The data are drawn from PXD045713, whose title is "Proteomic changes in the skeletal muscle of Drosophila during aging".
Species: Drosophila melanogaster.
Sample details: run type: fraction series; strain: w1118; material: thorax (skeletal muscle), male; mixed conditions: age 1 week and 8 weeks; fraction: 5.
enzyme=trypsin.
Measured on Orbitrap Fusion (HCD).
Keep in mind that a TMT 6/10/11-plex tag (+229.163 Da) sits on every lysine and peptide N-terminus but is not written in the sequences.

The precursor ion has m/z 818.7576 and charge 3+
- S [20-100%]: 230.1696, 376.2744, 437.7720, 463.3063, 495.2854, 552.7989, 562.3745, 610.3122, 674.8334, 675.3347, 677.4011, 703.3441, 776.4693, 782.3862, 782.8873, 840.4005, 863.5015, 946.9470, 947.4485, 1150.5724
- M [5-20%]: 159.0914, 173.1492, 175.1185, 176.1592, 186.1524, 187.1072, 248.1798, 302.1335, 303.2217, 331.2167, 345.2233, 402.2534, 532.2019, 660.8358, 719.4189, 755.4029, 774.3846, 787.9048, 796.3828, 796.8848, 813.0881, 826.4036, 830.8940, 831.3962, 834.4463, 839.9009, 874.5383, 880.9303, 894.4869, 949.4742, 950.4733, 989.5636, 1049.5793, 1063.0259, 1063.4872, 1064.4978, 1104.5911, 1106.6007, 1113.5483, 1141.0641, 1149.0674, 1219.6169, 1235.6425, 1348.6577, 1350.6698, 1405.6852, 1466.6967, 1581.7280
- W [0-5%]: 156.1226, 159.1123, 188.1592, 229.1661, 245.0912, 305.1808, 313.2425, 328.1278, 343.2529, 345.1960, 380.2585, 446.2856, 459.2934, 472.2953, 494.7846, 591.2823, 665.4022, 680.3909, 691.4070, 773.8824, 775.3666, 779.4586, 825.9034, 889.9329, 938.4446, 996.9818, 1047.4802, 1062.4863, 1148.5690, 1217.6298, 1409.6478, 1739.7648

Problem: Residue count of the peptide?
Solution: The peptide has 16 residues.

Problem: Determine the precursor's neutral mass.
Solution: M = (m/z − 1.00728) × 3 = 2453.251 Da.

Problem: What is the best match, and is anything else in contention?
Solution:
  TAKDDDDEGWSVDVSK: almost certain, 99%

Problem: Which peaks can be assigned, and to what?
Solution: 376.2744 [y1]; 463.3063 [y2]; 562.3745 [y3]; 677.4011 [y4]; 776.4693 [y5]; 863.5015 [y6]; 1049.5793 [y7]; 1106.6007 [y8]; 1235.6425 [y9]; 1350.6698 [y10]; 331.2167 [b1]; 402.2534 [b2]; 380.2585 [b3++]; 874.5383 [b4]; 437.7720 [b4++]; 989.5636 [b5]; 495.2854 [b5++]; 1104.5911 [b6]; 552.7989 [b6++]; 1219.6169 [b7]; 610.3122 [b7++]; 1348.6577 [b8]; 674.8334 [b8++]; 1405.6852 [b9]; 703.3441 [b9++]; 796.3828 [b10++]; 839.9009 [b11++]; 946.9470 [b13++]; 1217.6298 [y9-H2O]; 830.8940 [b11-H2O++]; 303.2217 [a1]; 813.0881 [prec-NH3+++]; 159.1123 [SV-CO internal]; 187.1072 [SV internal]; 302.1335 [SVD internal]; 159.0914 [Imm-W]; 230.1696 [cleaved tag]; 675.3347 [b8++ isotope]; 796.8848 [b10++ isotope]; 831.3962 [b11-H2O++ isotope]; 840.4005 [b11++ isotope]; 947.4485 [b13++ isotope]